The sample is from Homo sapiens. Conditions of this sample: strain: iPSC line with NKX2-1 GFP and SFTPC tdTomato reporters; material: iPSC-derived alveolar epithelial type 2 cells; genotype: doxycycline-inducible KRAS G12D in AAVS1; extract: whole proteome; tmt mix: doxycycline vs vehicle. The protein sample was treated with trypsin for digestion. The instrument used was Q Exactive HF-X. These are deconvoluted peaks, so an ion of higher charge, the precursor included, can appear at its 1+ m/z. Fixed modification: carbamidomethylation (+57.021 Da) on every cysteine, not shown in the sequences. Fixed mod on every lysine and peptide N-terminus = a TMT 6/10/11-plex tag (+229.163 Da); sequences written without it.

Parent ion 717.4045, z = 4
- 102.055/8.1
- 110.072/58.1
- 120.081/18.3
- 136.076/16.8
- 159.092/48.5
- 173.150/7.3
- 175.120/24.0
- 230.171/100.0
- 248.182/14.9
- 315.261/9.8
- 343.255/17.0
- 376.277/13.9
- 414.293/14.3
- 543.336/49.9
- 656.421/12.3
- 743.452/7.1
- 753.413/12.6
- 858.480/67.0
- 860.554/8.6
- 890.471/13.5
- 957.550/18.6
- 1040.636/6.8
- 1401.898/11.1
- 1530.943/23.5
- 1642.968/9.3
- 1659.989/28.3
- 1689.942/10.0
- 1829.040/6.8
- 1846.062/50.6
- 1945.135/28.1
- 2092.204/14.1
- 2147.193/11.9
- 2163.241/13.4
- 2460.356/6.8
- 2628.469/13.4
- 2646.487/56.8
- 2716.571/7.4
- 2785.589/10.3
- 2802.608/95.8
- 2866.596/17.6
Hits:
1. LAEISDVWEEM[+15.9949]KTTLKNR (confidence 0.98)
Chemical formula: C118[13C]12H215N28[15N]3O38S | Monoisotopic mass: 2865.5879 Da | Precursor error: +0.4 ppm | Order not shown by the fragments: W8-T13, T14-N17
Annotation:
- 102.055/8.1 (Imm-E)
- 110.072/58.1 (none)
- 120.081/18.3 (none)
- 136.076/16.8 (none)
- 159.092/48.5 (Imm-W)
- 173.150/7.3 (none)
- 175.120/24.0 (y1)
- 230.171/100.0 (tag ion)
- 248.182/14.9 (none)
- 315.261/9.8 (a1)
- 343.255/17.0 (b1)
- 376.277/13.9 (none)
- 414.293/14.3 (b2)
- 543.336/49.9 (b3)
- 656.421/12.3 (b4)
- 743.452/7.1 (b5)
- 753.413/12.6 (none)
- 858.480/67.0 (b6)
- 860.554/8.6 (y5)
- 890.471/13.5 (none)
- 957.550/18.6 (b7)
- 1040.636/6.8 (none)
- 1401.898/11.1 (y8-CH4SO)
- 1530.943/23.5 (y9-CH4SO)
- 1642.968/9.3 (none)
- 1659.989/28.3 (y10-CH4SO)
- 1689.942/10.0 (none)
- 1829.040/6.8 (none)
- 1846.062/50.6 (y11-CH4SO)
- 1945.135/28.1 (y12-CH4SO)
- 2092.204/14.1 (none)
- 2147.193/11.9 (y14-CH4SO)
- 2163.241/13.4 (none)
- 2460.356/6.8 (y17-CH4SO)
- 2628.469/13.4 (none)
- 2646.487/56.8 (none)
- 2716.571/7.4 (none)
- 2785.589/10.3 (none)
- 2802.608/95.8 (none)
- 2866.596/17.6 (precursor)